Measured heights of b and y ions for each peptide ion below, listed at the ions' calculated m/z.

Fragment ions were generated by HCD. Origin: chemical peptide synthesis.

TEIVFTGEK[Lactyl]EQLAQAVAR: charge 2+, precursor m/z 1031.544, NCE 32
175.119 319 y1+
231.098 651 b2+
246.156 359 y2+
344.182 999 b3+
416.262 334 y4+
443.250 352 b4+
544.320 390 y5+
593.333 8 y10++
615.357 495 y6+
686.365 54 y12++
691.366 17 b6+
728.441 150 y7+
736.889 58 y13++
748.388 15 b7+
810.423 77 y14++
856.500 229 y8+
859.436 66 b15++
859.957 18 y15++
877.430 15 b8+
908.970 22 b16++
944.489 20 b17++
985.543 181 y9+
1077.546 6 b9+
1185.659 204 y10+
1314.701 118 y11+
1334.647 107 b11+
1371.723 351 y12+
1447.731 5 b12+
1472.770 241 y13+
1518.769 26 b13+
1619.839 337 y14+
1718.907 35 y15+

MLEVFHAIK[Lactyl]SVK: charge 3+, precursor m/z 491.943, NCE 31
147.113 999 y1+
245.132 298 b2+
246.181 84 y2+
267.168 6 y4++
333.213 183 y3+
374.174 72 b3+
427.758 339 y7++
471.249 12 b8++
501.293 434 y8++
533.329 342 y4+
550.827 193 y9++
615.348 613 y10++
646.413 209 y5+
671.890 427 y11++
717.451 387 y6+
828.407 125 b7+
854.509 248 y7+
1001.578 218 y8+
1100.646 48 y9+

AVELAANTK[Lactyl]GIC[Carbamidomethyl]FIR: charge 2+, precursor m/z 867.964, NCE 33
171.113 915 b2+
175.119 408 y1+
288.203 119 y2+
300.155 999 b3+
413.239 329 b4+
435.271 192 y3+
484.277 191 b5+
555.314 68 b6+
669.357 18 b7+
765.408 130 y6+
770.404 34 b8+
780.908 18 b14++
1066.571 19 y8+
1251.651 28 y10+
1322.688 52 y11+
1435.773 15 y12+